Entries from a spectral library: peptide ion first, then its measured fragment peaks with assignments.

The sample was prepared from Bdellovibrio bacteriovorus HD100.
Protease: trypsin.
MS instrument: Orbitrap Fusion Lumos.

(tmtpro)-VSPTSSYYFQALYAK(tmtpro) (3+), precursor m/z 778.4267
120.080	17	immonium F
136.075	80	immonium Y
200.102	5	internal QA
226.825	9	?
230.170	5	?
276.134	21	internal FQ
283.143	12	internal YF-28
299.138	4	internal YY-28
305.214	6	cleaved tag
311.138	9	internal YF
313.186	5	internal QAL
327.133	4	internal YY
331.212	5	?
345.211	19	?
347.171	12	internal FQA
370.716	9	?
379.722	10	?
388.288	4	?
404.282	22	b1
405.227	10	?
413.731	6	?
414.232	40	?
423.237	27	?
439.197	11	internal YFQ
450.316	11	?
451.319	67	y1
491.314	27	b2
495.764	8	?
504.268	8	?
504.769	50	?
510.234	4	internal YFQA
513.774	17	?
521.354	15	?
522.356	93	y2
595.306	21	?
668.839	5	?
684.417	14	?
685.419	100	y3
689.414	17	b4
758.435	8	b5-18
767.887	4	?
768.387	35	?
768.879	5	?
776.446	16	b5
797.501	5	?
798.503	39	y4
844.465	9	?
845.467	63	b6-18
862.477	6	?
863.478	53	b6
868.539	4	?
869.539	21	y5
980.563	4	y6-17
997.608	5	y6
998.545	10	a7
1008.530	19	b7-18
1025.537	11	?
1026.541	82	b7
1161.610	9	a8
1188.601	7	?
1189.604	48	b8
1240.696	3	?
1308.676	4	a9
1336.671	14	b9
Probability: 99%